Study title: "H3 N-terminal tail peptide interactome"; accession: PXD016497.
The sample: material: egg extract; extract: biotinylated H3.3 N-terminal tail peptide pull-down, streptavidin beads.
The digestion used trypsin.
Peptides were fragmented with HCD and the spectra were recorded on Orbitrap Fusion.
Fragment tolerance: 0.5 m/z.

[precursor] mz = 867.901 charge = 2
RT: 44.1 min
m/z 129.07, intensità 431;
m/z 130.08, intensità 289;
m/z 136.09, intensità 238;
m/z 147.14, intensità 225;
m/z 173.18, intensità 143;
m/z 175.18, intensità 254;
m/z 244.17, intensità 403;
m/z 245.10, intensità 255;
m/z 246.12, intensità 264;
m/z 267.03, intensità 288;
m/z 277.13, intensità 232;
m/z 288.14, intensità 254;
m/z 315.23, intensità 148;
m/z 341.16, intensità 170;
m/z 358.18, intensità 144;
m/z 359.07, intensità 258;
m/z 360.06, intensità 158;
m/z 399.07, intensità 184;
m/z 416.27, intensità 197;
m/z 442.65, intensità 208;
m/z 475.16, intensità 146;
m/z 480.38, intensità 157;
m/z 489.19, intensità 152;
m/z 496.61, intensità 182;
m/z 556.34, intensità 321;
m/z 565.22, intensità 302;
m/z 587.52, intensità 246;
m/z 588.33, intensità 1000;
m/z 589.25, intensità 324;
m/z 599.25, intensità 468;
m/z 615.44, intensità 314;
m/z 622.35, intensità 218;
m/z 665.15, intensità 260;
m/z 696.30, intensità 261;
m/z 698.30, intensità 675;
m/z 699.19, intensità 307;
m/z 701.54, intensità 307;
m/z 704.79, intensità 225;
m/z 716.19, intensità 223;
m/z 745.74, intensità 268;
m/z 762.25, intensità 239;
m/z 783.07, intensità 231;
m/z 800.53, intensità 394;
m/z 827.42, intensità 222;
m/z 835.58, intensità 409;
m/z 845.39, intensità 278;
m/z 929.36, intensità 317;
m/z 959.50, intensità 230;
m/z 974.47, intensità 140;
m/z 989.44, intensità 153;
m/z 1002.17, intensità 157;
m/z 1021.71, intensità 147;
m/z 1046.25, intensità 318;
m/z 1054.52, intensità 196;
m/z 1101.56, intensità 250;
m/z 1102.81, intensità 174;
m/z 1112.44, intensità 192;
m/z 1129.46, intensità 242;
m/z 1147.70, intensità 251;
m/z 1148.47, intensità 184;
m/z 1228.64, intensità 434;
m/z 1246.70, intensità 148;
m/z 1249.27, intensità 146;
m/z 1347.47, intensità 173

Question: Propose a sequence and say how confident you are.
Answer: {"SSHSEAVFNSTVNENL": "high, 99%"}

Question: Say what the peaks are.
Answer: 147.14: a2, 175.18: b2, 246.12: y2, 358.18: y3-NH3, 399.07: b4, 480.38: b9^2, 489.19: y4, 588.33: y5, 589.25: y5+i, 599.25: b6, 698.30: b7, 699.19: b7+i, 827.42: b8-H2O, 845.39: b8, 959.50: b9, 1129.46: b11-H2O, 1228.64: b12-H2O, 1246.70: b12

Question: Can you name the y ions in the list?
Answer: y2, y4 and y5.